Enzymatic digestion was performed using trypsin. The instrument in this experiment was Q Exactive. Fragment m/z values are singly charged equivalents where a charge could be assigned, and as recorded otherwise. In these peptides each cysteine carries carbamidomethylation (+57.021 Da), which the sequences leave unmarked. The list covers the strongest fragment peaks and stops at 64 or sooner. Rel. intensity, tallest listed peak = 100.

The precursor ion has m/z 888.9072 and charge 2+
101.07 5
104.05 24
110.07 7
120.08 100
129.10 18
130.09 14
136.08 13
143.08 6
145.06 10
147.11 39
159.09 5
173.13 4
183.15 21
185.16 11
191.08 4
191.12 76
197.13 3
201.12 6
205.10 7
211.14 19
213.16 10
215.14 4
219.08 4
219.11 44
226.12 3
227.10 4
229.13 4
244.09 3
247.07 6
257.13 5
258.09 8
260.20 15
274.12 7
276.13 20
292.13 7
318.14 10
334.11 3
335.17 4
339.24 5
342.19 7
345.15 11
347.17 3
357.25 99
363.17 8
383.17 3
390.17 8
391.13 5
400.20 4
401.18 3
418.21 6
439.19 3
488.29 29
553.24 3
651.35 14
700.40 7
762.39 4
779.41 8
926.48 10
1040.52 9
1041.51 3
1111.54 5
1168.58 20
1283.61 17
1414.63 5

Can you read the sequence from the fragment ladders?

Converting the precursor at m/z 888.9072 (2+) to neutral mass gives 1775.800 Da.

y ladder (C-terminus first), start = water + proton (19.018):
y1 147.11: +128.09 = K
y2 260.20: +113.09 = L/I
y3 357.25: +97.05 = P
y4 488.29: +131.04 = M
y5 651.35: +163.06 = Y
y6 779.41: +128.06 = Q
y7 926.48: +147.07 = F
y8 1040.52: +114.04 = N
y9 1111.54: +71.02 = A
y11 1283.61: +172.07 = a gap (could be A + T, in either order)
Step from the final y ion to the whole peptide (MH+): 493.20 = a stretch of undetermined residues

b ladder, read from the N-terminal end, beginning with a proton (1.007):
b2 219.11: +218.10 = a gap (could be A + F, in either order)
b3 276.13: +57.02 = G
b4 363.17: +87.04 = S

From b 363.17, y 1283.61 and the neutral mass: 131.03 = M

Combined: <218.10>GSM<172.07>ANFQYMPLK. These steps give only the mass of each gap. L stands for leucine or isoleucine, which have the same mass.

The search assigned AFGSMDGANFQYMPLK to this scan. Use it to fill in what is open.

218.10 Da is AF, whose residues add up to 218.106.
172.07 Da is DG, whose residues add up to 172.048.
Peptide mass: 1775.801 Da (calculated).

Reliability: very high
Identified fragments:
m/z 101.07: Q immonium
m/z 104.05: M immonium
m/z 120.08: F immonium
m/z 129.10: y1-H2O
m/z 130.09: y1-NH3
m/z 136.08: Y immonium
m/z 145.06: int. GS
m/z 147.11: y1
m/z 183.15: int. PL-CO
m/z 191.08: int. SM-CO
m/z 191.12: a2
m/z 205.10: int. FG
m/z 211.14: int. PL
m/z 219.08: int. SM
m/z 219.11: b2
m/z 244.09: int. DGA
m/z 247.07: int. MD
m/z 260.20: y2
m/z 276.13: b3
m/z 292.13: int. QY
m/z 334.11: int. SMD
m/z 335.17: a4
m/z 339.24: y3-H2O
m/z 345.15: b4-H2O
m/z 357.25: y3
m/z 363.17: b4
m/z 390.17: int. NFQ
m/z 391.13: int. GSMD
m/z 439.19: int. FQY
m/z 488.29: y4
m/z 553.24: int. NFQY
m/z 651.35: y5
m/z 762.39: y6-NH3
m/z 779.41: y6
m/z 926.48: y7
m/z 1040.52: y8
m/z 1111.54: y9
m/z 1168.58: y10
m/z 1283.61: y11
m/z 1414.63: y12